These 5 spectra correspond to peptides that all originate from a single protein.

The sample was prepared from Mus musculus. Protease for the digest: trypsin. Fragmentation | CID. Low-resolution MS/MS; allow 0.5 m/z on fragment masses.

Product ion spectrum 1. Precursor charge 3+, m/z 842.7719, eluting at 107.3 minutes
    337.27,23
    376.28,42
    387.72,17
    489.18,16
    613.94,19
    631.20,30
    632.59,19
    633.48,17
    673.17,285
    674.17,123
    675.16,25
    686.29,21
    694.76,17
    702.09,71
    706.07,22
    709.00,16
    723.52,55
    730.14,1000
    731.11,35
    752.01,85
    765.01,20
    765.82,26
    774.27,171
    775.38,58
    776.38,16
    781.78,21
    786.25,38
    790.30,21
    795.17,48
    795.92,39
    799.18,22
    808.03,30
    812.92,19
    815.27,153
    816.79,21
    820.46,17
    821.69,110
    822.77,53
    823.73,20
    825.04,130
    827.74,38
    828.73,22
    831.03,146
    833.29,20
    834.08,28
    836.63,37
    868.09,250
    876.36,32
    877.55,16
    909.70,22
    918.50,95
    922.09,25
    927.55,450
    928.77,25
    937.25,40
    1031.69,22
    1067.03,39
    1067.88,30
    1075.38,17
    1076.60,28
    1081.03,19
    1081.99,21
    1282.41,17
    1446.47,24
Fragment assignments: y4++ = 337.27; y2 = 489.18; y4 = 673.17; y4 13C = 674.17; b4 = 706.07; b12++ or y12++ = 752.01; y5 = 774.27; y5 13C = 775.38; b13-H2O++ = 786.25; b13++ = 795.17; b15-H2O++ = 918.50; b15++ = 927.55; y6 = 937.25; b10 = 1282.41
Hits:
#1 (+229.16)-LSLYSETDSGYGSYTPSLK(+229.16) (99%)

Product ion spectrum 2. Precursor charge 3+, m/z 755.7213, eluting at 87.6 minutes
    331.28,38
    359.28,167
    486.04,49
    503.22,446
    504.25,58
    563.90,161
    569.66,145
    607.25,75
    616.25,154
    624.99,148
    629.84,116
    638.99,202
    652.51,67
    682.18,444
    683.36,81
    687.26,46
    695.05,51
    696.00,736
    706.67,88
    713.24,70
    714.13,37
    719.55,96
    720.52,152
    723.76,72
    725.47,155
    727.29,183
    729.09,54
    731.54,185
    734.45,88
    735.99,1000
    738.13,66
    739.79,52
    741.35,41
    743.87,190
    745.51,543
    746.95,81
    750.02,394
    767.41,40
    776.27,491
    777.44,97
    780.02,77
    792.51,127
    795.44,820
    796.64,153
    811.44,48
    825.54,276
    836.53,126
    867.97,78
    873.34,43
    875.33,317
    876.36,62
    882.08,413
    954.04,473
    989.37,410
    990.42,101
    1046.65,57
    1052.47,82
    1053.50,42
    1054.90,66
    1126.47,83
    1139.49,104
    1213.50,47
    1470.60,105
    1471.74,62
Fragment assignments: a1 = 331.28; b1 = 359.28; y4 = 503.22; y4 13C = 504.25; y9++ = 563.90; y10++ = 607.25; y5 = 616.25; b9-H2O++ = 629.84; b9++ = 638.99; b10++ = 696.00; y12-NH3++ or y12-H2O++ = 727.29; y12++ = 735.99; b11++ = 745.51; parent-H2O+++ = 750.02; a5 = 767.41; y6 = 776.27; y13++ = 792.51; b5 = 795.44; b12++ = 825.54; y7 = 875.33; y7 13C = 876.36; b13++ = 882.08; y16++ = 954.04; y8 = 989.37; y8 13C = 990.42; b7 = 1052.47; b7 13C = 1053.50; y9 = 1126.47; b8 = 1139.49; y10 = 1213.50; y12 = 1470.60
Hits:
#1 (+229.16)-EPIILPC(+57.02)SHNVC(+57.02)LPC(+57.02)AR (99%)

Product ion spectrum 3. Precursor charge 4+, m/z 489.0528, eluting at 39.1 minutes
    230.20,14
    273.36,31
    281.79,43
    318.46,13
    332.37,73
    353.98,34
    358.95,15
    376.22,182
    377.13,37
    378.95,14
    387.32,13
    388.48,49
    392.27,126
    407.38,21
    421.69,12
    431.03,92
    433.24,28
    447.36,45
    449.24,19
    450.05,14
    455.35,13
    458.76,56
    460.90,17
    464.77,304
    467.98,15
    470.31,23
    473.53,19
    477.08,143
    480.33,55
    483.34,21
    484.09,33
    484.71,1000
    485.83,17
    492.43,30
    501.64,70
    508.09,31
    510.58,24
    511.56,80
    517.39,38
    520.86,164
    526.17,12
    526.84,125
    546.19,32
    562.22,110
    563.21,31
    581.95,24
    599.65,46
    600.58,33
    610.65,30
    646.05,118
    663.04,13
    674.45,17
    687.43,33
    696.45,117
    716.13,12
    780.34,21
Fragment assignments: y1 = 376.22; y1 13C = 377.13; b8+++ = 431.03; b9+++ = 464.77; b4++ = 477.08; parent-H2O++++ = 484.71; b10+++ = 526.84; y2 = 562.22; y2 13C = 563.21; b6++ = 581.95; b8++ = 646.05; b9++ = 696.45
Hits:
#1 (+229.16)-HEVK(+229.16)PLGATWK(+229.16) (95%)

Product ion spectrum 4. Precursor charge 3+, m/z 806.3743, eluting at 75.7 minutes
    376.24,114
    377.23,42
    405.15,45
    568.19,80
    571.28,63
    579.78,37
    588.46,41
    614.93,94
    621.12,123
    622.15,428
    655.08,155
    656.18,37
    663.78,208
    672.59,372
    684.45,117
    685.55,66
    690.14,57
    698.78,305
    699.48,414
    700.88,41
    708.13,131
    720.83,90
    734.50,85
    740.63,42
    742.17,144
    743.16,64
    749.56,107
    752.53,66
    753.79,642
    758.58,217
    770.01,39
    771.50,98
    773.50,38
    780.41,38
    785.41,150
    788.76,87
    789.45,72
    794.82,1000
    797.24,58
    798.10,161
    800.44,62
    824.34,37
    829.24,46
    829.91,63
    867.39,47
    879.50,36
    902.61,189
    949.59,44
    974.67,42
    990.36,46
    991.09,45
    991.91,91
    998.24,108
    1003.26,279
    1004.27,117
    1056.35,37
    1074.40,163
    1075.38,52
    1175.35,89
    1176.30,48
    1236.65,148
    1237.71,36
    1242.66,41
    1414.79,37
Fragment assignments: y3 = 405.15; y4 = 568.19; b3 = 571.28; y10++ = 588.46; b9++ = 622.15; y5 = 655.08; y5 13C = 656.18; b10++ = 672.59; b4 = 684.45; b4 13C = 685.55; b11-H2O++ = 698.78; b11++ = 708.13; y6 = 742.17; y6 13C = 743.16; b12-H2O++ = 749.56; b12++ = 758.58; b5 = 771.50; parent-H2O+++ = 800.44; b16-H2O++ = 998.24; y8 = 1003.26; y8 13C = 1004.27; y9 = 1074.40; y9 13C = 1075.38; y10 = 1175.35; y10 13C = 1176.30; b9 = 1242.66; b11 = 1414.79
Hits:
#1 (+229.16)-DIILSNDNQTATC(+57.02)SSYDDR (99%)

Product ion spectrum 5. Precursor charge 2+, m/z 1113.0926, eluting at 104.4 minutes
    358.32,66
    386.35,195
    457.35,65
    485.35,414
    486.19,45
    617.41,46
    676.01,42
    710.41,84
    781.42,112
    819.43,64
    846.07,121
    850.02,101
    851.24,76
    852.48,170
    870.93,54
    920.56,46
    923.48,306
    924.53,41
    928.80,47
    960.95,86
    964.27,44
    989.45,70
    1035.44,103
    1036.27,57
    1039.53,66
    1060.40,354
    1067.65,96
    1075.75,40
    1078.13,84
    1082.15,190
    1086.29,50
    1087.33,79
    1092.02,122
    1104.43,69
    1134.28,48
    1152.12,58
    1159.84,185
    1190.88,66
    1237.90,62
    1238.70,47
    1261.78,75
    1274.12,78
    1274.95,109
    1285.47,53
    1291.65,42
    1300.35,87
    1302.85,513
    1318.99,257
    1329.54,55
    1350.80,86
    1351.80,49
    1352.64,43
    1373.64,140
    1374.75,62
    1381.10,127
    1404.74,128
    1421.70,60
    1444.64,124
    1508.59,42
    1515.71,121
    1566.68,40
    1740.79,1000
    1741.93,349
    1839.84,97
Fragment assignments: a2 = 358.32; b2 = 386.35; a3 = 457.35; b3 = 485.35; b3 13C = 486.19; b6 = 710.41; b7 = 781.42; b8 = 852.48; y17++ = 870.93; y18++ = 920.56; b9 = 923.48; b9 13C = 924.53; y19-H2O++ = 960.95; y7 = 964.27; y8 = 1035.44; y8 13C = 1036.27; b13 = 1261.78; y11 = 1302.85; y12 = 1373.64; b14 = 1374.75; y13 = 1444.64; y14 = 1515.71; y17 = 1740.79; y17 13C = 1741.93; y18 = 1839.84
Hits:
#1 (+229.16)-GVVPGAAAAPAVAIC(+57.02)QLC(+57.02)DR (99%)

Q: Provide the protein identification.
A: Tripartite motif-containing protein 67 (Trim67, Q505D9).

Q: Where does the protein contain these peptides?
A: EPIILPCSHNVCLPCAR (16-32), LSLYSETDSGYGSYTPSLK (97-115), GVVPGAAAAPAVAICQLCDR (189-208), HEVKPLGATWK (322-332), DIILSNDNQTATCSSYDDR (605-623).

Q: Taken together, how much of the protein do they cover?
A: 86 of 768 amino acid residues (11%).